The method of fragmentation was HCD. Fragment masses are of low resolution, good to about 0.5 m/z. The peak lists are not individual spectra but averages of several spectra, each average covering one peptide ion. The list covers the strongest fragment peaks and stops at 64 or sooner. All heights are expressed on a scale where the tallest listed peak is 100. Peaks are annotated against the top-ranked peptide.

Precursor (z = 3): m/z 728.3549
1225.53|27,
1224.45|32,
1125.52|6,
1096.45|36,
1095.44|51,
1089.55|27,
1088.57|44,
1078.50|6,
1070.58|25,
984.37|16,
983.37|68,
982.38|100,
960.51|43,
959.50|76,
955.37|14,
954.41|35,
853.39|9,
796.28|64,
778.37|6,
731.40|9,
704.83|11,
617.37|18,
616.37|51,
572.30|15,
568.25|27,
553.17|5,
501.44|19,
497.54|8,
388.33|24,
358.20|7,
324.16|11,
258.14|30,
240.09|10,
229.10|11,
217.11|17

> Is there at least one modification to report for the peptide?
Nope.

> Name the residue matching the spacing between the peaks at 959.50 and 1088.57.
Taking the difference yields 129.07, in agreement with glutamate (E), residue mass 129.04.

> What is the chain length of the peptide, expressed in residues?
Length: 18 residues.

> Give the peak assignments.
y3 +IQK	388.33
y4 +L	501.44
y5 +D	616.37
y8 +TEL	959.50
y9 +E	1088.57
b5	568.25
b7 +ID	796.28
b8 +W	982.38
b9 +L	1095.44
b10 +E	1224.45
y2-17	258.14
y9-18	1070.58
b7-18	778.37
a2	217.11
y5+i	617.37
y8+i	960.51
b8+i	983.37
y9+i	1089.55
b9+i	1096.45
b10+i	1225.53

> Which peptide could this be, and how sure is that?
DEEGHIDWLETELDLIQK
Conf.: 99%
Also possible: none found

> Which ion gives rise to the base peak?
m/z: 982.38 | Ion: b8 | Description: the first 8 residues (DEEGHIDW), charge 1+

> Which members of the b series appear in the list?
b5, b7, b8, b9 and b10.

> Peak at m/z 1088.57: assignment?
m/z 1088.57 represents y9, namely the last 9 residues (ETELDLIQK), charge 1+.

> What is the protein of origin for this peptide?
Bacterioferritin (bfr, P0ABD3), residues 126 to 143.